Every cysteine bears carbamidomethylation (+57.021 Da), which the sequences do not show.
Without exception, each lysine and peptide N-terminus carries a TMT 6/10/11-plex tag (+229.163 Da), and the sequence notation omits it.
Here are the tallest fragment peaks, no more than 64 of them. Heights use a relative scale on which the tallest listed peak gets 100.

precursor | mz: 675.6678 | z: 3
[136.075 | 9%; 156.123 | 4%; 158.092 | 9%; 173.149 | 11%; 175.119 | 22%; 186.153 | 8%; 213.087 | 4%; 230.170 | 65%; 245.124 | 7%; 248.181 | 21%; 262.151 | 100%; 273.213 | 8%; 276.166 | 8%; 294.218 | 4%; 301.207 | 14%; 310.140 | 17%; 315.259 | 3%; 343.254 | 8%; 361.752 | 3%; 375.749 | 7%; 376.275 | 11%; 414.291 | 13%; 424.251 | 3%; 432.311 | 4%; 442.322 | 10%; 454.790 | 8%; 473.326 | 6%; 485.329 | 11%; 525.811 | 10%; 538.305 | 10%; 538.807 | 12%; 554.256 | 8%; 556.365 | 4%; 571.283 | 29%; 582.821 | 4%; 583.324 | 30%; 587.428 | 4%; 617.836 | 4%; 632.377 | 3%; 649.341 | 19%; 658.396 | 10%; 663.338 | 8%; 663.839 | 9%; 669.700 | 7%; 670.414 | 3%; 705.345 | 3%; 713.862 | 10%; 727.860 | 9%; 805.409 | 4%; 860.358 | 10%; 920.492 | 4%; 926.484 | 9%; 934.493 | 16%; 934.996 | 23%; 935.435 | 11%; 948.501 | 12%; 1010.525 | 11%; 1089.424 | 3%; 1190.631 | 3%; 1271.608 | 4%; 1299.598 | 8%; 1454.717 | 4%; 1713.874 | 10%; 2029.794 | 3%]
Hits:
1) KYWNDCEPPDSR (prob. 0.99)
Modifications: only the fixed ones; Monoisotopic mass: 2023.9828 Da; Mass error: -0.6 ppm; Bond coverage: 9 of 11; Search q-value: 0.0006; Observed mass: 2023.982 Da
Ions assigned: 262.15 -> y2, 230.17 -> cleaved tag, 583.32 -> b5^2, 571.28 -> y5, 175.12 -> y1, 310.14 -> internal-PPD, 860.36 -> y7, 525.81 -> b4^2, 727.86 -> b7^2, 136.08 -> imm. Y, 158.09 -> y1-NH3, 663.84 -> b6^2 M+1, 663.34 -> b6^2, 554.26 -> y5-NH3, 245.12 -> y2-NH3, 375.75 -> b2^2, 587.43 -> b1, 1454.72 -> b7, 294.22 -> b1^2, 1089.42 -> y9
Another precursor seems to contribute: ALAAGGYDVEKNNSR [z=3] - 414.29 -> b2, 485.33 -> b3, 556.37 -> b4, 948.50 -> b8, 1190.63 -> y8

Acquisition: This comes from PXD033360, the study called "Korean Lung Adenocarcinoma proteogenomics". The sample was prepared from Homo sapiens. Sample details: material: lung tissue; clinical group: never-smoker lung adenocarcinoma without EGFR or ALK alteration; extract: tryptic peptides, high-pH reversed-phase fraction, global proteome; fraction: 22. The digestion used trypsin. Acquisition: HCD on Q Exactive.